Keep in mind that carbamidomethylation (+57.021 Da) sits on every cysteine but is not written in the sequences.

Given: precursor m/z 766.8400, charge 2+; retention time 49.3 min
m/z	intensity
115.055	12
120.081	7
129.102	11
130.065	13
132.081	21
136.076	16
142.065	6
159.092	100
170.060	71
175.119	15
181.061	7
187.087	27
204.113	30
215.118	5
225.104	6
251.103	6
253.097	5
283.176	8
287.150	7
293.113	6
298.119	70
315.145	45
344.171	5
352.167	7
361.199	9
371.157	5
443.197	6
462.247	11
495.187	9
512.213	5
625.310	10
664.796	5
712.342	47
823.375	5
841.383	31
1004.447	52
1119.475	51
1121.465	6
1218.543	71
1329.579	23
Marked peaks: 175.119 (y1 +R), 361.199 (y2 +W), 462.247 (y3 +T), 625.310 (y4 +Y), 712.342 (y5 +S), 841.383 (y6 +E), 1004.447 (y7 +Y), 1119.475 (y8 +D), 1218.543 (y9 +V), 315.145 (b2 +WQ), 344.171 (y2-NH3), 823.375 (y6-H2O), 1329.579 (y10-NH3), 664.796 (y10-H2O²⁺), 298.119 (b2-NH3), 512.213 (b4-NH3), 287.150 (a2), 251.103 (internal SY), 293.113 (internal YE), 136.076 (imm Y), 159.092 (imm W)
Proposed sequence: WQVDYESYTWR
Reliability: confident
Modifications: none
Theoretical neutral mass: 1531.6732 Da
Error: -5.1 ppm
Explained intensity: 69%
Bond coverage: 9 of 10
From protein: Elongation factor 1-gamma (EEF1G, P26641)
Protein's organism: Homo sapiens
Stretches of unproven order: W1-Q2

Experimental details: The origin of the sample is Homo sapiens. Precursors were fragmented using HCD.